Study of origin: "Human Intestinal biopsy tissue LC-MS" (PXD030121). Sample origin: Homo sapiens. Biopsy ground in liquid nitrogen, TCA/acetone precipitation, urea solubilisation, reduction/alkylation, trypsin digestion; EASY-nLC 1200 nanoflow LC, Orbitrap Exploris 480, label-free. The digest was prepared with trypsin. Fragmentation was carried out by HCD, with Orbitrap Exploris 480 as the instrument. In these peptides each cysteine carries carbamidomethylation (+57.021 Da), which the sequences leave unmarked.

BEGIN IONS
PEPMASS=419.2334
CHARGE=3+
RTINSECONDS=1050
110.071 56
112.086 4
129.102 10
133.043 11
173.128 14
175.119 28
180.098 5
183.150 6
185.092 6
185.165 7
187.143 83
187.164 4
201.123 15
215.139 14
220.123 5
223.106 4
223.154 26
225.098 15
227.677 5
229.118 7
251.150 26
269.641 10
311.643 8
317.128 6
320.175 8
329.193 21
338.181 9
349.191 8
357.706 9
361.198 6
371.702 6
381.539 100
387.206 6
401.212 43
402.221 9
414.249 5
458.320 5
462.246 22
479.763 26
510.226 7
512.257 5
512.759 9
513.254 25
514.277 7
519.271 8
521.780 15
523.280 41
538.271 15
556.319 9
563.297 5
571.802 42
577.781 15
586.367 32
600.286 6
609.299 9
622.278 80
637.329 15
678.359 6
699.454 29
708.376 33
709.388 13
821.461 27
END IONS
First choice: LPSHLGLHPER
Probability correct: 0.99
Mods: none; Formula: C56H90N18O15; Precursor mass error: -3.9 ppm; Intensity explained: 42%; Bond coverage: 8 of 10; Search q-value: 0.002; Protein match: Disintegrin and metalloproteinase domain-containing protein 8 (ADAM8, P78325); Taxon: Homo sapiens; Observed mass: 1254.678 Da; Stretches of unproven order: G6-L7, P9-E10
Assignments:
381.539 y10^3
110.071 H immonium
401.212 y3
571.802 y10^2
523.280 y9^2
708.376 y6
175.119 y1
821.461 y7
479.763 y8^2
538.271 y4
269.641 y4^2
338.181 int. SHL
320.175 y8^3
349.191 y9^3
514.277 y9-H2O^2
183.150 a2
563.297 y10-NH3^2
112.086 R-NH3 immonium